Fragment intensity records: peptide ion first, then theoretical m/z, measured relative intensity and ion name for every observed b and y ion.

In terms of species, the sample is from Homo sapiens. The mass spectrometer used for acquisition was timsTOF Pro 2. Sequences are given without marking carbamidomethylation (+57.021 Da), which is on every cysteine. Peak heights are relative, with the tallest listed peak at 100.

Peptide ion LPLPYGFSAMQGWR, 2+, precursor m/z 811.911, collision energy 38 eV
211.144 44 b(2)+
324.228 52 b(3)+
418.220 47 y(3)+
421.281 6 b(4)+
546.278 49 y(4)+
584.344 6 b(5)+
641.366 35 b(6)+
677.319 6 y(5)+
748.356 16 y(6)+
788.434 7 b(7)+
835.388 32 y(7)+
982.456 30 y(8)+
1039.478 57 y(9)+
1202.541 23 y(10)+
1299.594 100 y(11)+
1412.678 13 y(12)+
1448.703 6 b(13)+
1509.731 7 y(13)+

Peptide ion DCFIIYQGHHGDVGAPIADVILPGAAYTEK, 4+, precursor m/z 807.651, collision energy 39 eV
276.155 48 y(2)+
377.203 36 y(3)+
418.711 54 y(8)++
423.133 47 b(3)+
475.253 13 y(9)++
536.217 82 b(4)+
540.266 31 y(4)+
581.329 30 y(11)++
611.304 62 y(5)+
649.301 18 b(5)+
682.341 20 y(6)+
739.362 55 y(7)+
779.430 29 y(15)++
800.354 26 b(14)++
835.873 78 b(15)++
836.415 100 y(8)+
940.423 43 b(7)+
940.941 27 b(17)++
949.499 9 y(9)+
950.507 20 y(19)++
976.460 54 b(18)++
1033.973 80 b(19)++
1062.583 43 y(10)+
1083.507 40 b(20)++
1140.049 35 b(21)++
1161.651 8 y(11)+
1196.591 32 b(22)++
1542.679 8 b(13)+
1670.738 8 b(15)+

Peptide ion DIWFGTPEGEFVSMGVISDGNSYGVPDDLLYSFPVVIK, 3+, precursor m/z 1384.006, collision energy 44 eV
619.287 64 b(5)+
789.487 100 y(7)+
1013.530 70 y(18)++
1065.634 23 y(9)+
1279.563 93 b(11)+
1505.825 82 y(13)+
1596.704 84 b(14)+

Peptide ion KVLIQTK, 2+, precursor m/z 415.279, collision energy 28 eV
248.160 10 y(2)+
376.219 100 y(3)+
454.339 68 b(4)+
489.303 10 y(4)+
602.387 69 y(5)+
683.445 11 b(6)+
701.456 54 y(6)+

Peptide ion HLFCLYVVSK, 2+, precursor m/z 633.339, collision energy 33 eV
251.150 96 b(2)+
333.213 91 y(3)+
558.249 100 b(4)+
595.345 25 y(5)+
671.333 27 b(5)+
708.429 44 y(6)+
834.397 84 b(6)+
868.460 25 y(7)+
933.465 37 b(7)+
1015.528 27 y(8)+
1032.534 57 b(8)+
1119.566 11 b(9)+
1128.612 61 y(9)+

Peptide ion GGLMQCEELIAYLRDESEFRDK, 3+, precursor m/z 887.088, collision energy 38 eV
228.134 59 b(3)+
359.175 25 b(4)+
487.233 60 b(5)+
565.309 39 y(4)+
591.281 48 y(9)++
647.264 25 b(6)+
647.823 28 y(10)++
729.355 100 y(11)++
764.873 19 y(12)++
776.307 25 b(7)+
781.384 20 y(6)+
821.415 98 y(13)++
875.419 22 b(15)++
877.957 37 y(14)++
942.479 43 y(15)++
1007.000 49 y(16)++
1018.433 34 b(9)+
1087.015 78 y(17)++
1151.044 38 y(18)++
1199.562 21 b(20)++
1202.554 47 b(11)+
1216.565 34 y(19)++

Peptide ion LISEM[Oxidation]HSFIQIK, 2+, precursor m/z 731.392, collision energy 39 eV
227.175 23 b(2)+
260.197 28 y(2)+
314.207 42 b(3)+
388.255 100 y(3)+
443.250 58 b(4)+
501.340 54 y(4)+
648.408 55 y(5)+
727.344 11 b(6)+
735.440 38 y(6)+
814.376 42 b(7)+
872.499 26 y(7)+
961.445 25 b(8)+
1074.529 30 b(9)+
1235.609 13 y(10)+

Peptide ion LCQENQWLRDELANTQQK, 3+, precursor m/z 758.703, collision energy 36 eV
274.122 34 b(2)+
275.171 26 y(2)+
402.181 25 b(3)+
504.278 22 y(4)+
531.223 28 b(4)+
601.810 58 y(10)++
618.321 25 y(5)+
645.266 23 b(5)+
658.352 27 y(11)++
672.312 41 b(10)++
689.358 28 y(6)+
751.392 40 y(12)++
773.325 12 b(6)+
802.442 16 y(7)+
815.421 100 y(13)++
872.442 24 y(14)++
931.484 41 y(8)+
936.964 99 y(15)++
1000.993 67 y(16)++
1072.488 62 b(8)+
1081.008 10 y(17)++

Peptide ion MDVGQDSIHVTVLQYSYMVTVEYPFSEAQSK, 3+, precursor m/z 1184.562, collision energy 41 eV
531.223 65 b(5)+
562.283 25 y(5)+
649.315 41 y(6)+
843.911 85 b(15)++
887.427 56 b(16)++
893.436 25 y(8)+
968.959 43 b(17)++
1034.479 50 b(18)++
1056.500 12 y(9)+
1082.494 11 b(10)+
1084.014 27 b(19)++
1134.537 100 b(20)++
1135.538 21 y(19)++
1184.072 50 b(21)++
1185.072 11 y(20)++
1185.542 46 y(10)+
1248.593 11 b(22)++
1284.611 43 y(11)+
1330.125 44 b(23)++
1385.658 59 y(12)+
1395.694 38 b(13)+
1484.727 10 y(13)+
1603.771 20 y(28)++

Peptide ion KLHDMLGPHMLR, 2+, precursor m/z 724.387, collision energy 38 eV
494.272 17 b(4)+
556.302 100 y(4)+
653.355 54 y(5)+
710.377 50 y(6)+
795.418 61 b(7)+
823.461 33 y(7)+
954.501 16 y(8)+
1069.528 19 y(9)+

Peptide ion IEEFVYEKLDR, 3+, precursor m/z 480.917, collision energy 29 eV
243.134 93 b(2)+
290.146 67 y(2)+
372.177 51 b(3)+
403.230 34 y(3)+
412.219 59 y(6)++
519.245 12 b(4)+
531.325 60 y(4)+
660.367 82 y(5)+
823.431 100 y(6)+
922.499 36 y(7)+
1069.568 54 y(8)+

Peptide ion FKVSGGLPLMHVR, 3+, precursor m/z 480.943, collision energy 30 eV
276.171 89 b(2)+
328.189 63 y(5)++
375.239 38 b(3)+
411.246 77 y(3)+
533.795 29 y(10)++
542.287 31 y(4)+
655.371 26 y(5)+
689.398 33 b(7)+
752.424 100 y(6)+
1066.583 51 y(10)+

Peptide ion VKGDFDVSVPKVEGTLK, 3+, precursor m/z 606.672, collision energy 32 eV
228.171 18 b(2)+
260.197 6 y(2)+
387.740 38 y(7)++
418.266 43 y(4)+
436.266 100 y(8)++
547.287 11 b(5)+
547.309 32 y(5)+
578.850 47 y(11)++
586.819 31 b(11)++
636.353 16 b(12)++
636.364 36 y(12)++
646.377 69 y(6)+
662.314 41 b(6)+
709.898 19 y(13)++
761.383 6 b(7)+
767.412 14 y(14)++
774.472 13 y(7)+
795.922 14 y(15)++
848.415 21 b(8)+
859.970 11 y(16)++
871.525 47 y(8)+
947.483 41 b(9)+
970.593 34 y(9)+
1057.625 33 y(10)+
1156.694 6 y(11)+
1271.699 14 b(12)+
1271.721 36 y(12)+